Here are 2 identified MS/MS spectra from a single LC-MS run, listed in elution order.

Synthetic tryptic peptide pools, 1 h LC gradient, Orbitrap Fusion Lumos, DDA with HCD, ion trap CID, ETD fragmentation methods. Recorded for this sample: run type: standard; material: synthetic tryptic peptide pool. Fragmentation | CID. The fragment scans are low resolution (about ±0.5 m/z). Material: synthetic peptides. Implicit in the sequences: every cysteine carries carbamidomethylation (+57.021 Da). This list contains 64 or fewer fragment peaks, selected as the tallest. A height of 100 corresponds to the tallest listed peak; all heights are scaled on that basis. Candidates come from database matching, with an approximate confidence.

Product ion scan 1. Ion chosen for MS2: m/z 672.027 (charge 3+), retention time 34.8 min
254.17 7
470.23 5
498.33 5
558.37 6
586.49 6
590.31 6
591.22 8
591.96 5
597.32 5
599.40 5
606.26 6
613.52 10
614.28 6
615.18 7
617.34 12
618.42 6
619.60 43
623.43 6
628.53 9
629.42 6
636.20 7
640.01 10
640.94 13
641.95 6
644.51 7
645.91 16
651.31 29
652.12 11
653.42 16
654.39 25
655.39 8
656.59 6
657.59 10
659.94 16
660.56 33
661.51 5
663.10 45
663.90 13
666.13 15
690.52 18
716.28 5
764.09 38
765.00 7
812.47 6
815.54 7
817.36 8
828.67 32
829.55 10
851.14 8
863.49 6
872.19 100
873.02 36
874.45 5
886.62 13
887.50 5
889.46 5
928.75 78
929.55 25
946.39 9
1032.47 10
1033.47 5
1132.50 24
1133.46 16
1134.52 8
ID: GTLSEFVVVSGNEVSHKPK
Probability correct: 0.99
Also possible: -
Ions assigned: b3-H2O 254.17, y9++ 498.33, b6-H2O 617.34, b6-H2O 13C 618.42, y17+++ 619.60, y12++ 640.94, b13-H2O++ 651.31, b13++ 660.56, prec-H2O+++ 666.13, y13++ 690.52, b7-H2O 716.28, y14++ 764.09, y15++ 828.67, y16++ 872.19, y17++ 928.75

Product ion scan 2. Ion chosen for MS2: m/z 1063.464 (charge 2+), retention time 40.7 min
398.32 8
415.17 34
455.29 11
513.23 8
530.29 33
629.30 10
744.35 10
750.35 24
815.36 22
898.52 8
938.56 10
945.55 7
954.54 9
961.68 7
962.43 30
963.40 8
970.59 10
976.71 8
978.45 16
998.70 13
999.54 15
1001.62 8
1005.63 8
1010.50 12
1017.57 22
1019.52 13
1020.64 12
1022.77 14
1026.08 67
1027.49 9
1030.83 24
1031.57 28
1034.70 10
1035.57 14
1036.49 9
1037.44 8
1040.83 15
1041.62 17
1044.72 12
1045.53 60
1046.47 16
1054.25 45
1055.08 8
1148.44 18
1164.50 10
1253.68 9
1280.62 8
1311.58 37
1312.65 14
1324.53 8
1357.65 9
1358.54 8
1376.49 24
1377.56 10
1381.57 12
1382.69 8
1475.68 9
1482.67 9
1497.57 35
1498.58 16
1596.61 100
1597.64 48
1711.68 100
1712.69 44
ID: LCHPELPDGEYWVDPNQG
Probability correct: 0.90
Also possible: -
Ions assigned: y4-NH3 398.32, y4 415.17, y5-NH3 513.23, y5 530.29, y6 629.30, b6 750.35, y7 815.36, b8 962.43, b8 13C 963.40, y8 978.45, b9 1019.52, b17++ 1026.08, prec-H2O++ 1054.25, b10 1148.44, y10 1164.50, b11 1311.58, b11 13C 1312.65, y12 1376.49, y12 13C 1377.56, b12 1497.57, b12 13C 1498.58, b13 1596.61, b13 13C 1597.64, b14 1711.68, b14 13C 1712.69